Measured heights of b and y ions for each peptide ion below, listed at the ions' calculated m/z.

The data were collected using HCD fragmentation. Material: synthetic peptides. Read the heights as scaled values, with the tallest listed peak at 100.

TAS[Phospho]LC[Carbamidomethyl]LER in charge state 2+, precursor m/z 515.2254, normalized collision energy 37
173.09 23 b2
175.12 40 y1
289.14 8 y4 2+
304.16 16 y2
340.09 3 b3
417.25 44 y3
577.28 100 y4
690.36 38 y5
857.36 4 y6

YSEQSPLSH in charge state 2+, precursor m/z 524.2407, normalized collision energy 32
156.08 53 y1
227.13 6 y4 2+
243.11 63 y2
251.10 34 b2
270.64 2 y5 2+
334.67 2 y6 2+
356.19 10 y3
380.15 6 b3
399.19 1 y7 2+
442.71 2 y8 2+
453.25 100 y4
508.20 3 b4
540.28 68 y5
595.24 2 b5
668.34 18 y6
797.38 29 y7
884.41 49 y8

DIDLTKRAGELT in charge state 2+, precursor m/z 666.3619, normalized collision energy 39
120.07 18 y1
229.12 100 b2
233.15 12 y2
344.15 90 b3
387.73 1 y7 2+
438.25 4 y8 2+
457.23 3 b4
494.79 5 y9 2+
550.29 4 b10 2+
552.31 9 y10 2+
558.28 2 b5
606.83 1 b11 2+
608.85 3 y11 2+
646.35 19 y6
774.45 35 y7
842.47 3 b7
875.49 57 y8
988.58 27 y9
1099.57 10 b10
1103.61 49 y10

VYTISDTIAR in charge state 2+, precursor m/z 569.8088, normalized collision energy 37
175.12 23 y1
246.16 7 y2
263.14 34 b2
359.24 4 y3
364.19 12 b3
460.29 57 y4
575.31 16 y5
662.35 93 y6
775.43 43 y7
876.48 100 y8
1039.54 15 y9

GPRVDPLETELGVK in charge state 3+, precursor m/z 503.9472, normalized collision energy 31
147.11 13 y1
155.08 2 b2
246.18 4 y2
263.14 9 b5 2+
303.20 20 y3
311.18 2 b3
311.67 52 b6 2+
323.69 3 y6 2+
368.21 15 b7 2+
410.25 6 b4
416.29 21 y4
432.73 12 b8 2+
444.76 2 y8 2+
483.26 2 b9 2+
493.28 3 y9 2+
525.28 72 b5
545.33 14 y5
622.33 85 b6
646.38 63 y6
735.41 34 b7
775.42 100 y7
864.46 9 b8
888.50 6 y8
985.56 1 y9

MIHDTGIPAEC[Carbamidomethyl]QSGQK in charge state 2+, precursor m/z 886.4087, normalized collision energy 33
147.11 3 y1
332.19 3 y3
382.19 20 b3
419.22 7 y4
497.22 14 b4
547.28 5 y5
598.27 8 b5
655.29 22 b6
707.31 9 y6
764.35 20 y14 2+
768.37 20 b7
836.36 5 y7
907.39 5 y8
1004.45 100 y9
1117.53 4 y10
1174.55 12 y11
1275.60 13 y12
1390.63 15 y13

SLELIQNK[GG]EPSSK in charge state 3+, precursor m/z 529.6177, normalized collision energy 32
147.11 15 y1
201.12 66 b2
234.14 16 y2
321.18 11 y3
330.17 24 b3
418.23 100 y4
443.25 12 b4
452.23 4 y7 2+
516.26 11 y8 2+
547.27 25 y5
572.80 19 y9 2+
629.34 10 y10 2+
693.86 7 y11 2+
789.41 22 y6
903.45 54 y7
1031.51 36 y8
1144.60 14 y9

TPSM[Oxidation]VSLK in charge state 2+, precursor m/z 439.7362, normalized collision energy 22
147.11 6 y1
199.11 12 b2
260.20 2 y2
340.69 7 y6 2+
347.23 3 y3
389.21 100 y7 2+
433.18 1 b4
446.30 3 y4
532.24 1 b5
593.33 3 y5
619.28 1 b6
680.36 29 y6
732.36 2 b7
777.42 9 y7

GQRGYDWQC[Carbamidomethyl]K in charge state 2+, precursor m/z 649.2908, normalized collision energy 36
147.11 16 y1
186.09 2 b2
307.14 45 y2
342.19 6 b3
432.19 4 b7 2+
435.20 3 y3
496.22 1 b8 2+
562.27 7 b5
621.28 7 y4
677.30 100 b6
863.38 25 b7
956.39 6 y7
991.44 30 b8
1151.47 4 b9

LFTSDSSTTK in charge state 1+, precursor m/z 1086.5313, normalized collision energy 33
147.11 12 y1
248.16 24 y2
261.16 29 b2
349.21 37 y3
362.21 20 b3
436.24 50 y4
523.27 100 y5
564.27 16 b5
638.30 34 y6
651.30 15 b6
725.33 43 y7
738.33 4 b7
826.38 55 y8
839.38 4 b8
940.43 4 b9
973.45 22 y9

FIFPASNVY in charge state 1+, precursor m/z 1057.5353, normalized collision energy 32
261.16 57 b2
281.15 9 y2
408.23 20 b3
505.28 8 b4
650.31 100 y6
797.38 37 y7
876.46 14 b8

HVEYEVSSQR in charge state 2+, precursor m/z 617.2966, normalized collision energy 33
175.12 6 y1
237.13 76 b2
366.18 9 b3
390.21 2 y3
477.24 8 y4
529.24 3 b4
576.31 12 y5
658.28 4 b5
705.35 10 y6
757.35 3 b6
868.42 26 y7
997.46 100 y8
1096.53 32 y9